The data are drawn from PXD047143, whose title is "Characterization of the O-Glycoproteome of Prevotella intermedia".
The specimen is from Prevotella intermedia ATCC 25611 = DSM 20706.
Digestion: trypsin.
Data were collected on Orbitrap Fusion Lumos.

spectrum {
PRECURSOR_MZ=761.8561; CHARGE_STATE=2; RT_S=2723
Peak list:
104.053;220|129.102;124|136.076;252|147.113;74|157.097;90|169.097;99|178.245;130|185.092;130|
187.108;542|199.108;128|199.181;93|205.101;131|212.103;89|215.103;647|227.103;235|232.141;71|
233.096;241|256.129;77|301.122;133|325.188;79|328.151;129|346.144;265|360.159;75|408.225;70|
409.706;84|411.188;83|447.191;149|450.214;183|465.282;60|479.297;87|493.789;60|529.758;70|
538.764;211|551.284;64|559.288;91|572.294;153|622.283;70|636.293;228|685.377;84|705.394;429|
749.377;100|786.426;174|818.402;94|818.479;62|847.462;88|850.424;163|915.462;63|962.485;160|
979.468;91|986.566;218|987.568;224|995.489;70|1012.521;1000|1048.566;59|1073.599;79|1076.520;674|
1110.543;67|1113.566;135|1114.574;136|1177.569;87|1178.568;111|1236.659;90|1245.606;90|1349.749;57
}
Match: DVMTPETLWAM[+15.9949]GR
Estimated probability: 99%
PTMs: oxidation on M11
Chemical formula: C65H103N17O21S2
Theoretical neutral mass: 1521.6956 Da
Error: +1.4 ppm
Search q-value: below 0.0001
Precursor neutral mass: 1521.698 Da
Peak assignments:
104.053,Imm-M
187.108,a(2)
215.103,b(2)
232.141,y(2)
328.151,TPE internal
346.144,b(3)
447.191,b(4)
450.214,y(4)
529.758,y(9)-H2O²⁺
538.764,y(9)²⁺
572.294,y(5)-CH4SO
636.293,y(5)
685.377,y(6)-CH4SO
749.377,y(6)
786.426,y(7)-CH4SO
850.424,y(7)
979.468,y(8)
1012.521,y(9)-CH4SO
1076.520,y(9)
1113.566,y(10)-CH4SO
1114.574,y(10)-CH4SO M+1
1177.569,y(10)
1178.568,y(10) M+1